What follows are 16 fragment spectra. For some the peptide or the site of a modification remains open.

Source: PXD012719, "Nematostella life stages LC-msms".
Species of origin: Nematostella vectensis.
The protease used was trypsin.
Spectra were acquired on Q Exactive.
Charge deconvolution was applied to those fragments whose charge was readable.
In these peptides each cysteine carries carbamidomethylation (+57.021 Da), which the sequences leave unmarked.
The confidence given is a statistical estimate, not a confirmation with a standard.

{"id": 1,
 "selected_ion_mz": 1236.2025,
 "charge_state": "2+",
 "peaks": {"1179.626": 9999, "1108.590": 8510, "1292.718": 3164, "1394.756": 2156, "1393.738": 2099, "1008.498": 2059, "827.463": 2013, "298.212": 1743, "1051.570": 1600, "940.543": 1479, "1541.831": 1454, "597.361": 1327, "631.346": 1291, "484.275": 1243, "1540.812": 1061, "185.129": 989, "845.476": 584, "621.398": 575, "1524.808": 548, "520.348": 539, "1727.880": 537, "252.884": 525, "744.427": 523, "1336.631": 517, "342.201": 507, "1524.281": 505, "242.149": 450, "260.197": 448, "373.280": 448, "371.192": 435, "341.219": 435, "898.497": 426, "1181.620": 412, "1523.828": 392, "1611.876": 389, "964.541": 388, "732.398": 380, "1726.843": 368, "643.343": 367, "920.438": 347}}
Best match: GKVWVSIQETLNSIGNPKFLLK
Probability: 0.60
Runners-up: anything else - 0.40
Peak assignments: {"y2": 260.197, "y3": 373.280, "y4": 520.348, "b8": 898.497}

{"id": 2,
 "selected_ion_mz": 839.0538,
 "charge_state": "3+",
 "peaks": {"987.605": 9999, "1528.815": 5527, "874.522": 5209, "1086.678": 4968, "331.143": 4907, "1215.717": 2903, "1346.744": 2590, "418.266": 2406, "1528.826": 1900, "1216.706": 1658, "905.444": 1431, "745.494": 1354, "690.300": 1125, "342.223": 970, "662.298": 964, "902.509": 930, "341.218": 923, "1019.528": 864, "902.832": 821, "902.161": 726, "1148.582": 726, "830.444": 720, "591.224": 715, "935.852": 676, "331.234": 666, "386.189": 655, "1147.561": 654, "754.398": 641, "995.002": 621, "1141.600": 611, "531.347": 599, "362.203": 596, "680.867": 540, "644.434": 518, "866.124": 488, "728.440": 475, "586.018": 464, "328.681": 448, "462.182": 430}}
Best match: not identified

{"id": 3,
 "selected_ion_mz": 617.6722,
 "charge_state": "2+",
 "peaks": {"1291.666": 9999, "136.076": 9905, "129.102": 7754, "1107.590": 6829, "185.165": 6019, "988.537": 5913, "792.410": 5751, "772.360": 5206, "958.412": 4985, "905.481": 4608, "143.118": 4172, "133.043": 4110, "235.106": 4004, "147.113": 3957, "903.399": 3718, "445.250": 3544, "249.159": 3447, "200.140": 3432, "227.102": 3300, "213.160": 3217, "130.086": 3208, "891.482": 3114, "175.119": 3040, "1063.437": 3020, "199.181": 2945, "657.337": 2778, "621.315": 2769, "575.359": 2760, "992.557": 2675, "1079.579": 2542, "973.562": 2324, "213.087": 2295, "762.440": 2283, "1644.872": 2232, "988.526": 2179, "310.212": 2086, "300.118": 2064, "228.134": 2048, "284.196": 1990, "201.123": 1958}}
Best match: not identified

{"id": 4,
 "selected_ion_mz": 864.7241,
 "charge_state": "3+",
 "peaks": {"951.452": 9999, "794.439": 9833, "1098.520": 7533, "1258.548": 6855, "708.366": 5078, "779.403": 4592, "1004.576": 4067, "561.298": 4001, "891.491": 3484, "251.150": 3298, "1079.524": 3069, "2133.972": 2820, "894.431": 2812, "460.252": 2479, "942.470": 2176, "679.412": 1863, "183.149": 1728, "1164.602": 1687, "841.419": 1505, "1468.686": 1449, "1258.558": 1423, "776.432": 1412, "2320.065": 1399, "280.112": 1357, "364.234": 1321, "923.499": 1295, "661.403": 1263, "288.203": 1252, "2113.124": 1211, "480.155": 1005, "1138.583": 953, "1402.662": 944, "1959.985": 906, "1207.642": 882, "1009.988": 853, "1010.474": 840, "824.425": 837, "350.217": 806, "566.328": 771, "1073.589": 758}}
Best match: no confident match

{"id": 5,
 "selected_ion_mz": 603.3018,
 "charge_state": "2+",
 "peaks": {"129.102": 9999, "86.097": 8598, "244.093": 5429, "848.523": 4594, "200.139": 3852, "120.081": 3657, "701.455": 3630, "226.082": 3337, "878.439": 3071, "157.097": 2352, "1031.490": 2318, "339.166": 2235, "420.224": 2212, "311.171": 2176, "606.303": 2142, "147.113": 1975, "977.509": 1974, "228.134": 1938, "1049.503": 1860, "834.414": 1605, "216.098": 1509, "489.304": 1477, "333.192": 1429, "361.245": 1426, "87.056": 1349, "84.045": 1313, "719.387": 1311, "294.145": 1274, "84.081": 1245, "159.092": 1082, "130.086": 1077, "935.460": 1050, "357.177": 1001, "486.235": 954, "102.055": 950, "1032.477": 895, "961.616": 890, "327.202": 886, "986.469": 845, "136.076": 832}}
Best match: no peptide assigned

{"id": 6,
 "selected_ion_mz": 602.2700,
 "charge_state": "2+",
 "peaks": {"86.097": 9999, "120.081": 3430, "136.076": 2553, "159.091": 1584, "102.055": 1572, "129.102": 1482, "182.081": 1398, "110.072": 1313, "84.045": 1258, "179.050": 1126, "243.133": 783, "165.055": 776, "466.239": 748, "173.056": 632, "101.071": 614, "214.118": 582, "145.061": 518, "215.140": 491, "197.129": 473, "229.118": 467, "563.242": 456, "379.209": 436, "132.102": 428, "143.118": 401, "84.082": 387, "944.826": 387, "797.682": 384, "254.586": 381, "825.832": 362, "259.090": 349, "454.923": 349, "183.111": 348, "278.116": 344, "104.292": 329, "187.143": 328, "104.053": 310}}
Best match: no confident match

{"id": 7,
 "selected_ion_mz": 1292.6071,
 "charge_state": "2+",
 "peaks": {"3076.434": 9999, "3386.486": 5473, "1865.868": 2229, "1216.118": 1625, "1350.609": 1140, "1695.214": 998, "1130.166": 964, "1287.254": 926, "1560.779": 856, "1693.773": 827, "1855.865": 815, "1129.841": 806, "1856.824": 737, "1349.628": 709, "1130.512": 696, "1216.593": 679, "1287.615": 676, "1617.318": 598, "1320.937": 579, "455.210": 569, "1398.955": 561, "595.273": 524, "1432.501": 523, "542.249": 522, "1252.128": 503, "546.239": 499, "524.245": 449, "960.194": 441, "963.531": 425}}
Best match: unidentified

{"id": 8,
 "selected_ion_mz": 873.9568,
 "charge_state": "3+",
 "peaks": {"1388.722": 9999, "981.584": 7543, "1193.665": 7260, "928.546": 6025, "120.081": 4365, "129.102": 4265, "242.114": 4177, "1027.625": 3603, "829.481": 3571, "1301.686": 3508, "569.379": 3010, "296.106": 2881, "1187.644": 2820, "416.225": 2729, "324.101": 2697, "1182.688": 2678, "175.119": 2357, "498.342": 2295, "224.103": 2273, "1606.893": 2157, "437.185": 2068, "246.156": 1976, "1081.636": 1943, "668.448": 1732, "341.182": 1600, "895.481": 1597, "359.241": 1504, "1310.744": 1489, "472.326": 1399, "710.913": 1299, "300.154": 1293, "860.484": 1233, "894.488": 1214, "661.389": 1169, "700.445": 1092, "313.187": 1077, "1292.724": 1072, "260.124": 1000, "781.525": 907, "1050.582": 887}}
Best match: no peptide assigned

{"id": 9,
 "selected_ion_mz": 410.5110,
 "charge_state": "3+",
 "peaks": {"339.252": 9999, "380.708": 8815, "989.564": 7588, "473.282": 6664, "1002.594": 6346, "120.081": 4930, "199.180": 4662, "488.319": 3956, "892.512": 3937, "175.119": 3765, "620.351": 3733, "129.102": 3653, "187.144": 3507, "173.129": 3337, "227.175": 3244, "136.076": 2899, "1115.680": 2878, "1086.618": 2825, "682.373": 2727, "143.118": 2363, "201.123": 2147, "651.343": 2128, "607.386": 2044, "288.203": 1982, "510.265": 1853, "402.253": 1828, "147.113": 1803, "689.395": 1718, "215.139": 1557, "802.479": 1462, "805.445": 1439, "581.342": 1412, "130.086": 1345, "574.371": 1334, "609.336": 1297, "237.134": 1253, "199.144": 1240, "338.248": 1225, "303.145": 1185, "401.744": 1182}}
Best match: no confident match

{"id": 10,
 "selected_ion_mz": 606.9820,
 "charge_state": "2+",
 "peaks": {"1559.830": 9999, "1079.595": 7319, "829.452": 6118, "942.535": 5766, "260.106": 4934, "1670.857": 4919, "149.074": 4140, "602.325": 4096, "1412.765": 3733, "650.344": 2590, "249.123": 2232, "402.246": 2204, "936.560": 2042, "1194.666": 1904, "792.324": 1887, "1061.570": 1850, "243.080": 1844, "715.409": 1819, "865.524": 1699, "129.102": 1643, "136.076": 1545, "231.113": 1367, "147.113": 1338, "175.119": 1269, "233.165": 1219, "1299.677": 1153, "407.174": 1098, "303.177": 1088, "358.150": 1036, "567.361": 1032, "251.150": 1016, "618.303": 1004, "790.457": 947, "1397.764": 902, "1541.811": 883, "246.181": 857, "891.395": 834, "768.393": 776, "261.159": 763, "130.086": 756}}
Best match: no reliable match

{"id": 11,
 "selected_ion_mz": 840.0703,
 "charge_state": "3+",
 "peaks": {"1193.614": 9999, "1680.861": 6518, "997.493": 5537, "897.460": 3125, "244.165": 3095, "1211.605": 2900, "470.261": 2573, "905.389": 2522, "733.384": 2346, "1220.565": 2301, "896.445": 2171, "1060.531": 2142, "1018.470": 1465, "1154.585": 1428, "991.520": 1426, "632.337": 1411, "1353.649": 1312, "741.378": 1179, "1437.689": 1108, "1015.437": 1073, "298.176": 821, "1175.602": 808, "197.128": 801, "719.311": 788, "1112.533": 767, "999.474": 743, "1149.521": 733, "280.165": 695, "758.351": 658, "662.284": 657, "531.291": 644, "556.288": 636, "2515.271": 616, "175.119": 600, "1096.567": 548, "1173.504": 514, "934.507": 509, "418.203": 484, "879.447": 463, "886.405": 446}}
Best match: none found

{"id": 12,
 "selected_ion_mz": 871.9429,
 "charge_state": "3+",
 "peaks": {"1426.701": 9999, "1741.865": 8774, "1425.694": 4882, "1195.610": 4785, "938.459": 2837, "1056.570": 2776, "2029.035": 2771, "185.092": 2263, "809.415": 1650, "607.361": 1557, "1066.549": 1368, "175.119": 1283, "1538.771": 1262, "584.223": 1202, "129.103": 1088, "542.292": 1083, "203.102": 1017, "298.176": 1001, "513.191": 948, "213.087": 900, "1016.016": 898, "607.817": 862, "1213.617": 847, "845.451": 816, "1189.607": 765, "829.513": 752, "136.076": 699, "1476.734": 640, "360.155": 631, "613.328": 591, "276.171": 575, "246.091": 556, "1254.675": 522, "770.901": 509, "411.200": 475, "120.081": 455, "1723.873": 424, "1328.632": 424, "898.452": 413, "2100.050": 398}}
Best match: no confident match

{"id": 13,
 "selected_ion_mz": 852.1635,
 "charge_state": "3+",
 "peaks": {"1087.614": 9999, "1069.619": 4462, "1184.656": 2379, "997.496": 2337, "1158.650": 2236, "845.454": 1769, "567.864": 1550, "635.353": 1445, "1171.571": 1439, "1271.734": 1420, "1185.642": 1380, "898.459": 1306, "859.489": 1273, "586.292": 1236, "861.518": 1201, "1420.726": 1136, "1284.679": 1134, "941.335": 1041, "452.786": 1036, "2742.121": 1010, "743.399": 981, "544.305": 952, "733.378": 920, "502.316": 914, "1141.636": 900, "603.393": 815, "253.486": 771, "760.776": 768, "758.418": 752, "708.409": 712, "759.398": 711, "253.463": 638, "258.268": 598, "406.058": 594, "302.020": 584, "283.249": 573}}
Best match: unassigned

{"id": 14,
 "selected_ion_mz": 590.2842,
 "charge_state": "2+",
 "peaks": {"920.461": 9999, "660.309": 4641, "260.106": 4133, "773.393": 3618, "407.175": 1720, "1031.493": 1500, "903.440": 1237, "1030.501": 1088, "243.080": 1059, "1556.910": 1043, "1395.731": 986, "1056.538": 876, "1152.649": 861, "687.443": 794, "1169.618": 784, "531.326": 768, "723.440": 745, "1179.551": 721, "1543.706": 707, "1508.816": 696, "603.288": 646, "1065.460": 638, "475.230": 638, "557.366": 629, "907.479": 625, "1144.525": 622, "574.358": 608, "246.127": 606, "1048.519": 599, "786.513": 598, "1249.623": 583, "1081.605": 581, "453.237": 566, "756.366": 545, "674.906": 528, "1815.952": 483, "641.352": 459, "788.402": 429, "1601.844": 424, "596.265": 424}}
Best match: no reliable match

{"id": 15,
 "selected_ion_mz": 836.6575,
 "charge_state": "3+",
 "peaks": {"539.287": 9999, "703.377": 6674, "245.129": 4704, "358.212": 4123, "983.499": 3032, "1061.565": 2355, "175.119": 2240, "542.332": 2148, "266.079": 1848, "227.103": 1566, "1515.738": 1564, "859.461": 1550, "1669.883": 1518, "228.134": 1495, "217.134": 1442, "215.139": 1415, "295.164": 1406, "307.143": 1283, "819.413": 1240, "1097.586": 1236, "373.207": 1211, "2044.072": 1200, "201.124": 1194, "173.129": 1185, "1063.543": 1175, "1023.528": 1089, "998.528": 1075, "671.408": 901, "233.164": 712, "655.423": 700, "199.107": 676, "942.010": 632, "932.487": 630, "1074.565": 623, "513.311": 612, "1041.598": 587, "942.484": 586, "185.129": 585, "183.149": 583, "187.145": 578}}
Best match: unassigned

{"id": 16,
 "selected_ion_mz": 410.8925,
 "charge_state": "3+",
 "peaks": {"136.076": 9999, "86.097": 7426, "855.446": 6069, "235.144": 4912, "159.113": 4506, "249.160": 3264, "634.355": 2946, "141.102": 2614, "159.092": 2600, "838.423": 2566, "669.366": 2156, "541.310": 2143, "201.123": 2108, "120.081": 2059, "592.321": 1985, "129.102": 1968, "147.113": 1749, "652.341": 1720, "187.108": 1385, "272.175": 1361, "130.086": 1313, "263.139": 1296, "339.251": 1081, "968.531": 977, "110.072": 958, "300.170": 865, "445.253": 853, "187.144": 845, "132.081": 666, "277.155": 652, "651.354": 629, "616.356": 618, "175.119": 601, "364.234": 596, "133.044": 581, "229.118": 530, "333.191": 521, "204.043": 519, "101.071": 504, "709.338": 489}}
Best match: no peptide assigned